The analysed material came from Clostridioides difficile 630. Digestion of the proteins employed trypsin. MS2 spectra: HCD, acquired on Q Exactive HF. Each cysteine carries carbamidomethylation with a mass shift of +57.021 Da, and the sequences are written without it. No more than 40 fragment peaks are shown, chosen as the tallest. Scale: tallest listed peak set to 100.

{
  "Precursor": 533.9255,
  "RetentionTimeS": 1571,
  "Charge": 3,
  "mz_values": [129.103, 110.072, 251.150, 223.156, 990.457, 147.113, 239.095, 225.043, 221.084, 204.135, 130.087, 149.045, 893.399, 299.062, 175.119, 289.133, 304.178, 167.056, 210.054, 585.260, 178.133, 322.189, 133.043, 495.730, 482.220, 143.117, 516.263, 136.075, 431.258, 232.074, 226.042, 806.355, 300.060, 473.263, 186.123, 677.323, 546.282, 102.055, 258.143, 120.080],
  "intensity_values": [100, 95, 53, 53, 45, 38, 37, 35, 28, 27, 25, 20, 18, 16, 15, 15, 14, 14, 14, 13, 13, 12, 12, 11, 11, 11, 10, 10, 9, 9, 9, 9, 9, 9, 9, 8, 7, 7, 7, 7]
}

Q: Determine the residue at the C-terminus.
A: Lysine, symbol K.

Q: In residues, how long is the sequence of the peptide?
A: The peptide has 14 residues.

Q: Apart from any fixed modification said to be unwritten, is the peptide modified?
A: No.

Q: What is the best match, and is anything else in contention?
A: HLACKPSEMDNLGK [0.99]

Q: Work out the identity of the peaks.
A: 102.055 (E immonium), 110.072 (H immonium), 129.103 (y1-H2O), 130.087 (y1-NH3), 133.043 (C(cam) immonium), 147.113 (y1), 186.123 (y2-H2O), 204.135 (y2), 223.156 (a2), 232.074 (int(AC)), 251.150 (b2), 289.133 (int(CK)), 304.178 (b3-H2O), 322.189 (b3), 431.258 (y4), 482.220 (b4), 495.730 (y9²⁺), 546.282 (y5), 585.260 (b10²⁺), 677.323 (y6), 893.399 (y8), 990.457 (y9)

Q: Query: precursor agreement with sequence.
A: Expected m/z 533.9254; deviation +0.1 ppm.